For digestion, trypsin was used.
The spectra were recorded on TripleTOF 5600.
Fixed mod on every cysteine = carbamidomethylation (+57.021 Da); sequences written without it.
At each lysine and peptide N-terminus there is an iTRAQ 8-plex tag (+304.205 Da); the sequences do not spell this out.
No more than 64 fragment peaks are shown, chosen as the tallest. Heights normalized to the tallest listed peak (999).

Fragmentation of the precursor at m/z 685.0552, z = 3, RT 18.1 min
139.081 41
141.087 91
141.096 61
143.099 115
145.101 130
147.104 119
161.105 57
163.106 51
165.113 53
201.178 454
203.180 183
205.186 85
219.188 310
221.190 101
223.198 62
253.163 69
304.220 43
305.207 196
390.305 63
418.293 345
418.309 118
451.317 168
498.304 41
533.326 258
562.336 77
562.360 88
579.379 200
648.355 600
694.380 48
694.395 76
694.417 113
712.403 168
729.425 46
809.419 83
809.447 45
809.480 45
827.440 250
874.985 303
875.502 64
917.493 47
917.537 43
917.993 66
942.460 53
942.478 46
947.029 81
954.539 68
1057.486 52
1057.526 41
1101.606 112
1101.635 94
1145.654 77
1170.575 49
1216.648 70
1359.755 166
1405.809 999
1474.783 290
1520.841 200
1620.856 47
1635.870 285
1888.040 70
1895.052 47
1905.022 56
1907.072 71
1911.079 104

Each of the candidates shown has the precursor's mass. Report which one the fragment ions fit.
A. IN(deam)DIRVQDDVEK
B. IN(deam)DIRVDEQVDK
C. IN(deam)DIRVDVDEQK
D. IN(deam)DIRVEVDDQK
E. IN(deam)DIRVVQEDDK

D. Count of matched b and y ions: 8 for A, 8 for B, 10 for C, 14 for D and 8 for E.

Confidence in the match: firm
Assigned peaks: 451.32 y1 | 579.38 y2 | 694.40 y3 | 809.42 y4 | 1405.81 y9 | 1520.84 y10 | 1635.87 y11 | 418.29 b1 | 533.33 b2 | 648.36 b3 | 917.54 b5 | 1145.65 b7 | 1359.76 b9 | 1474.78 b10 | 562.36 y2-NH3 | 390.31 a1 | 498.30 internal-IRVE